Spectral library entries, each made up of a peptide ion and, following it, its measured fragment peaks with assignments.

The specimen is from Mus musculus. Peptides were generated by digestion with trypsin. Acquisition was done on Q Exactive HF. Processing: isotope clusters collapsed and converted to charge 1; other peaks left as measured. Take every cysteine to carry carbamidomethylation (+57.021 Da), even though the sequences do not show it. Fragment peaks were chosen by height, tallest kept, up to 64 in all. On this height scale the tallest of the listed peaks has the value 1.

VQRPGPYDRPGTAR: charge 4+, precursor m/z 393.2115
1) 101.07 <0.054> (imm(Q))
2) 102.06 <0.067>
3) 110.07 <0.107>
4) 112.09 <0.067> (imm(R-17))
5) 115.09 <0.071>
6) 116.07 <0.045>
7) 117.07 <0.121>
8) 117.10 <0.055>
9) 120.08 <0.077>
10) 127.09 <0.060>
11) 129.07 <0.053>
12) 129.10 <0.275>
13) 130.09 <0.081>
14) 136.08 <0.231> (imm(Y))
15) 143.12 <0.087>
16) 145.06 <0.118>
17) 147.11 <0.086>
18) 155.08 <0.096>
19) 158.09 <0.067> (y1-17)
20) 159.11 <0.093>
21) 166.06 <0.066>
22) 169.13 <0.164>
23) 171.11 <0.044>
24) 171.15 <0.185>
25) 173.09 <0.132>
26) 173.13 <0.067>
27) 175.12 <0.350> (y1)
28) 197.13 <0.075>
29) 199.14 <0.055>
30) 201.09 <0.103>
31) 220.11 <0.043>
32) 234.65 <0.046>
33) 237.13 <0.142>
34) 244.17 <0.082>
35) 268.14 <0.191>
36) 285.17 <0.076>
37) 288.20 <0.120>
38) 304.16 <0.141>
39) 371.24 <0.065>
40) 390.21 <0.254>
41) 468.29 <0.059>
42) 484.92 <0.037>
43) 485.75 <0.043>
44) 489.28 <0.094>
45) 500.28 <0.050>
46) 501.28 <0.225> (y5)
47) 538.31 <0.065> (b5)
48) 550.23 <0.114>
49) 566.31 <0.050>
50) 586.33 <0.644>
51) 587.32 <0.100>
52) 657.38 <0.240> (y6)
53) 679.39 <0.050>
54) 687.29 <0.131>
55) 935.47 <0.068> (y8)
56) 936.54 <0.249>
57) 989.50 <0.050>
58) 1032.52 <0.101> (y9)
59) 1033.59 <0.840>
60) 1089.55 <0.063> (y10)
61) 1186.60 <0.323> (y11)
62) 1342.70 <0.191> (y12)
63) 1453.73 <0.309> (y13-17)
64) 1470.76 <1.000> (y13)
Confidence: 99%